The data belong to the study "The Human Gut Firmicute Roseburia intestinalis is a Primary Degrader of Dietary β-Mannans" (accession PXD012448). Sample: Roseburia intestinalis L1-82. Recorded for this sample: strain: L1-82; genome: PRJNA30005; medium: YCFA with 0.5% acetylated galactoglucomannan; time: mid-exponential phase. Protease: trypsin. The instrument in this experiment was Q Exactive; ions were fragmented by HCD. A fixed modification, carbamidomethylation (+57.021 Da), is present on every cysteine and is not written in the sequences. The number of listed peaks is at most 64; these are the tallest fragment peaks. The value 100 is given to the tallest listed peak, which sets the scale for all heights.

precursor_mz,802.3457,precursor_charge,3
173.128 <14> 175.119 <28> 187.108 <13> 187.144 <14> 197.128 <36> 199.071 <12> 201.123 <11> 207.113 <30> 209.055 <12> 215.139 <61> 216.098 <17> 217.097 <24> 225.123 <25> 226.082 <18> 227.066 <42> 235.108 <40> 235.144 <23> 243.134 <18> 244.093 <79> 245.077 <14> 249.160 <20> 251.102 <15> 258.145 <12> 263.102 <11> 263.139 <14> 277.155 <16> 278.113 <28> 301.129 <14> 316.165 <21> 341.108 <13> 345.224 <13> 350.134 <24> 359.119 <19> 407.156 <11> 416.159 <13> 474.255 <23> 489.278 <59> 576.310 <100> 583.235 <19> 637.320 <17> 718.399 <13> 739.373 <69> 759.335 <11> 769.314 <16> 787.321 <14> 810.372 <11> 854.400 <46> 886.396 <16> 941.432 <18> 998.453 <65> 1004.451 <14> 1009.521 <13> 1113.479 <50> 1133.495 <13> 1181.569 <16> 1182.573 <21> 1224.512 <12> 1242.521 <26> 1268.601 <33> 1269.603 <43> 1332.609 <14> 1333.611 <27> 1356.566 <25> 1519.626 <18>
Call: ELEDGGWVYNEDGSDYSGSGIR (0.99)
PTMs: none; Chemical formula: C102H145N27O41; Intensity explained: 58%; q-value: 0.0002; From protein: ABC transporter, substrate-binding protein, family 5 (RIL182_03276, C7G7D7); Residues: 438-459; Observed mass: 2404.015 Da; Order not shown by the fragments: E1-L2, E3-W7, G18-S19, G20-I21
Labelled peaks:
| m/z | ion |
|---|---|
| 175.119 | y1 |
| 345.224 | y3 |
| 489.278 | y5 |
| 576.310 | y6 |
| 739.373 | y7 |
| 854.400 | y8 |
| 941.432 | y9 |
| 998.453 | y10 |
| 1113.479 | y11 |
| 1242.521 | y12 |
| 1356.566 | y13 |
| 1519.626 | y14 |
| 243.134 | b2 |
| 787.321 | b7 |
| 886.396 | b8 |
| 1224.512 | y12-H2O |
| 225.123 | b2-H2O |
| 583.235 | b6-H2O |
| 769.314 | b7-H2O |
| 215.139 | a2 |
| 759.335 | a7 |
| 227.066 | internal ED-H2O |
| 235.144 | internal VY-CO |
| 245.077 | internal ED |
| 251.102 | internal YS |
| 258.145 | internal SGI |
| 263.139 | internal VY |
| 278.113 | internal YN |
| 301.129 | internal GGW |
| 341.108 | internal NED-H2O |
| 359.119 | internal NED |
| 407.156 | internal YNE |
| 416.159 | internal DGGW |
Probable second peptide in the scan: DQSDFVYTITVEGHGDYPTEK (3+, m/z 801.03): b2 244.093, y4 474.255, y5 637.320, b11 1269.603, y12 1332.609